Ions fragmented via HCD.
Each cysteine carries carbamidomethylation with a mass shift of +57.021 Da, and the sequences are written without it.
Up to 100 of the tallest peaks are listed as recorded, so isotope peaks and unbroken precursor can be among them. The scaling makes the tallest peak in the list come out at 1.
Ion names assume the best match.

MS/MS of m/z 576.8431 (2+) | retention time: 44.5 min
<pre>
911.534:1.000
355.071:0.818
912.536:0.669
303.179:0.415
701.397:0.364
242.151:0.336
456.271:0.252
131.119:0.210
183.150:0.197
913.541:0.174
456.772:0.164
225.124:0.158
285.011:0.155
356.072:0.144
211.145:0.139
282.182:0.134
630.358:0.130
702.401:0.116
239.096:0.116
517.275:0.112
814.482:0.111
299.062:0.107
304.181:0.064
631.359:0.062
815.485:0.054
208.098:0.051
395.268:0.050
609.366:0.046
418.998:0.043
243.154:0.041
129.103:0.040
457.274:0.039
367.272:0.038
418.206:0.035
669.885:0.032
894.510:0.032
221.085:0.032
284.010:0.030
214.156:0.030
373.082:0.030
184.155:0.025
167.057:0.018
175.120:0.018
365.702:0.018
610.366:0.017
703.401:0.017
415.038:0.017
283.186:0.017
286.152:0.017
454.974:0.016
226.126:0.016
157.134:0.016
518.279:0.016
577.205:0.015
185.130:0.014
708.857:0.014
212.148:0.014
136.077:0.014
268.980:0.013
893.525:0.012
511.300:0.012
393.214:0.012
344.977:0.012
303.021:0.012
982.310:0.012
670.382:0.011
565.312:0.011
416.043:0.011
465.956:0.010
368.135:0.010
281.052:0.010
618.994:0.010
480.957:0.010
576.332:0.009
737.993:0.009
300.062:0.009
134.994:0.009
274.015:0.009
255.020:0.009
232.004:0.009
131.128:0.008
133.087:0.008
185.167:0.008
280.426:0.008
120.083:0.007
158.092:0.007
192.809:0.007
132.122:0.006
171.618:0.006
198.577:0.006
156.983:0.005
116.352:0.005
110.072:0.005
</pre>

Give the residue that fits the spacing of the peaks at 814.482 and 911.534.
Here the gap is 97.052, a match for proline (P) with its residue mass of 97.053.

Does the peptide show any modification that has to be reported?
None to report.

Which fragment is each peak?
175.12 y1 +R
303.18 y2 +Q
418.21 y3 +D
517.28 y4 +V
630.36 y5 +I
701.40 y6 +A
814.48 y7 +L
911.53 y8 +P
456.27 y8²⁺
242.15 b2 +LQ
158.09 y1-NH3
286.15 y2-NH3
893.53 y8-H2O
894.51 y8-NH3
511.30 y9-H2O²⁺
225.12 b2-NH3
214.16 a2
157.13 internal LA-CO
183.15 internal PL-CO
185.13 internal LA
211.15 internal PL
282.18 internal PLA
395.27 internal PLAI
609.37 internal PLAIVD
184.16 internal PL-CO iso1
212.15 internal PL iso1
226.13 b2-NH3 iso1
243.15 b2 iso1
283.19 internal PLA iso1
304.18 y2 iso1
456.77 y8²⁺ iso1
457.27 y8²⁺ iso2
518.28 y4 iso1
610.37 internal PLAIVD iso1
631.36 y5 iso1
702.40 y6 iso1
703.40 y6 iso2
815.49 y7 iso1
912.54 y8 iso1
913.54 y8 iso2

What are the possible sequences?
  LQPLAIVDQR, probability 99%

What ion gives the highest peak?
You are looking at y8 at m/z 911.534, which corresponds to the last 8 residues (PLAIVDQR), charge 1+.

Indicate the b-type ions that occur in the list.
b2.

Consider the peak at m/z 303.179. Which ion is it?
Peak m/z 303.179 -> y2: the last 2 residues (QR), charge 1+.